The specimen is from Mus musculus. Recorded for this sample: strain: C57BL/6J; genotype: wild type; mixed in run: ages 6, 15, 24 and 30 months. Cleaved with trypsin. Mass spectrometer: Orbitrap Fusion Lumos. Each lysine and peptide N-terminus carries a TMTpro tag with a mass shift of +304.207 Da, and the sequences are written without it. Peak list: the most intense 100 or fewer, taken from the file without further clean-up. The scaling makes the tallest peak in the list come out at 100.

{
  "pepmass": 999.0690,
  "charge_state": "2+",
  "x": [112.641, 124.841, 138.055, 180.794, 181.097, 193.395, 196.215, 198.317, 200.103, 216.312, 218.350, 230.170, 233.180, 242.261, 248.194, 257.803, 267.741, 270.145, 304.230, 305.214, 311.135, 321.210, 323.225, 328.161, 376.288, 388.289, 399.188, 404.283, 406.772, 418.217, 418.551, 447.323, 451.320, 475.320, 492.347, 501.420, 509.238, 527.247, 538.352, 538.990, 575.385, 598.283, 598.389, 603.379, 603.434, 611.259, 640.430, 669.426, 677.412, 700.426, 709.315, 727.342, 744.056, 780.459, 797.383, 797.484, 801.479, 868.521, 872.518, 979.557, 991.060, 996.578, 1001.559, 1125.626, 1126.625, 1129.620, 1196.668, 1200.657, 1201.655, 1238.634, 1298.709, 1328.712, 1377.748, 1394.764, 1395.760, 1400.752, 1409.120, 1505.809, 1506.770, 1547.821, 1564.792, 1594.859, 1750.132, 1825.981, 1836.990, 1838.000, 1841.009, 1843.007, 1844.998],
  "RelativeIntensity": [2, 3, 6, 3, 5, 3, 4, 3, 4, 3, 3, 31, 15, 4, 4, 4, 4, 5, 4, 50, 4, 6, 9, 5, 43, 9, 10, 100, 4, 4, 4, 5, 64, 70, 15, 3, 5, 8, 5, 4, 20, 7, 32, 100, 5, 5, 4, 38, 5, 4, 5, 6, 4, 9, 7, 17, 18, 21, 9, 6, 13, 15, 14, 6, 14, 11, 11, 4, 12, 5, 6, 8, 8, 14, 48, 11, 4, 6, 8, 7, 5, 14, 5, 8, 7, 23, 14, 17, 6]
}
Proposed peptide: VAQPTAEQAQAFK
Confidence: 99%
Modifications: only the fixed ones | Formula: C77[13C]14H147N19[15N]4O26 | Theoretical neutral mass: 1996.1239 Da | Mass error: -0.2 ppm | Share of listed intensity explained: 61% | Bond coverage: 12 of 12 | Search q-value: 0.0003 | Organism: Mus musculus | Stretches of unproven order: none
Peaks accounted for:
y1: 451.32
y2: 598.39
y3: 669.43
y4: 797.48
y5: 868.52
y6: 996.58
y7: 1125.63
y8: 1196.67
y10: 1394.76
b1: 404.28
b2: 475.32
b3: 603.38
b4: 700.43
b5: 801.48
b6: 872.52
b7: 1001.56
b8: 1129.62
b9: 1200.66
b10: 1328.71
y4-NH3: 780.46
y6-NH3: 979.56
a1: 376.29
a2: 447.32
a3: 575.39
AQ internal: 200.10
PTA internal: 270.15
QAQ internal: 328.16
PTAE internal: 399.19
PTAEQ internal: 527.25
PTAEQA internal: 598.28
tag ion: 305.21